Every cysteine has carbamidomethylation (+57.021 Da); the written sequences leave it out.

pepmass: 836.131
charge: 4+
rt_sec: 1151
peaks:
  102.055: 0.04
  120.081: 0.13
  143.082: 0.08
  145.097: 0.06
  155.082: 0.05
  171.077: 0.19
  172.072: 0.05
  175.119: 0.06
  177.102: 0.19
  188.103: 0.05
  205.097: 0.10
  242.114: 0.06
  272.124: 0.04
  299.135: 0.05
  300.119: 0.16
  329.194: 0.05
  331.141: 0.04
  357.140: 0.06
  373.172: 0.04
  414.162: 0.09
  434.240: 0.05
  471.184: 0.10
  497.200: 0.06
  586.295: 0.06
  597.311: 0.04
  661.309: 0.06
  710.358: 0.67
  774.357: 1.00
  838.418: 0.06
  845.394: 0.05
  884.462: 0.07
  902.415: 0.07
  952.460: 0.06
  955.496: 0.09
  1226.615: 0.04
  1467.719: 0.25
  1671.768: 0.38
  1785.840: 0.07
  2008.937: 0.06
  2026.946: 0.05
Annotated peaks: {"y(1)": 175.12, "y(3)": 329.19, "y(6)": 661.31, "y(7)": 774.36, "y(8)": 845.39, "y(9)": 902.42, "b(2)": 205.10, "b(23)": 2026.95, "y(6)-CH4SO": 597.31, "y(7)-CH4SO": 710.36, "y(9)-CH4SO": 838.42, "y(10)-CH4SO": 952.46, "b(4)-H2O": 331.14, "b(23)-H2O": 2008.94, "a(2)": 177.10, "internal-GAP(+15.99)": 242.11, "internal-P(+15.99)GQ": 299.14, "internal-GEP(+15.99)": 300.12, "internal-GEP(+15.99)G": 357.14, "internal-SGLD": 373.17, "internal-P(+15.99)GEN": 414.16, "internal-P(+15.99)GENG": 471.18, "imm. E": 102.06, "imm. F": 120.08}
Top candidate: GFSGLDGAKGDAGPAGPKGEP(+15.99)GSP(+15.99)GENGAP(+15.99)GQM(+15.99)GPR - very low, 15%; GFSGLDGAKGDAGPAGP(+15.99)KGEPGSP(+15.99)GENGAP(+15.99)GQM(+15.99)GPR - very low, 10%; GFSGLDGAKGDAGP(+15.99)AGPKGEPGSP(+15.99)GENGAP(+15.99)GQM(+15.99)GPR - very low, 10%
The doubt is over which residue is modified.
Neutral mass: 3340.495 Da

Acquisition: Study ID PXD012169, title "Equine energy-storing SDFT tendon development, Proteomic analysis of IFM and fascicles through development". Sample origin: Equus caballus. Conditions of this sample: material: superficial digital flexor tendon fascicles. Digestion: trypsin. The measurements were made on Q Exactive.